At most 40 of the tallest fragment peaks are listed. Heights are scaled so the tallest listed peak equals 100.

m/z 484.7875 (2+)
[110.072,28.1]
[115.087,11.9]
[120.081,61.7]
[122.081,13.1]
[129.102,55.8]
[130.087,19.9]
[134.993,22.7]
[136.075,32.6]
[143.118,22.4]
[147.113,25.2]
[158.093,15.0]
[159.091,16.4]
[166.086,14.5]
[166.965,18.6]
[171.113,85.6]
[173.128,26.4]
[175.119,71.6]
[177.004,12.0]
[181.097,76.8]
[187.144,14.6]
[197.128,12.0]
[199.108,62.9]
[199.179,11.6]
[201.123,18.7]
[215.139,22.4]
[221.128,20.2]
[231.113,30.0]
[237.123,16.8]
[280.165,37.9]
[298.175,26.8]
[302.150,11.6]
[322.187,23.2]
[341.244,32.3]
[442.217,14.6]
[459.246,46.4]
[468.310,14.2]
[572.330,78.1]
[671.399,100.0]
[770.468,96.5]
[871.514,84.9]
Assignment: PTVVLHFR
Chance of being right: 0.99
Modified residues: none | Elemental formula: C46H73N13O10 | Intensity explained: 68% | Backbone bonds with an ion: 7 of 7 | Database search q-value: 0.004 | Residues whose order the peaks leave open: none
Interpreted peaks: 175.119: y1; 322.187: y2; 459.246: y3; 572.330: y4; 671.399: y5; 770.468: y6; 871.514: y7; 199.108: b2; 298.175: b3; 158.093: y1-NH3; 442.217: y3-NH3; 181.097: b2-H2O; 280.165: b3-H2O; 171.113: a2; 173.128: int. TV-CO; 201.123: int. TV; 110.072: immonium H; 120.081: immonium F

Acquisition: The sample was obtained from Arabidopsis thaliana. The sample: material: 7-day-old seedling lysate. Protein cleavage by trypsin. What were the spectra measured on? Q Exactive HF-X.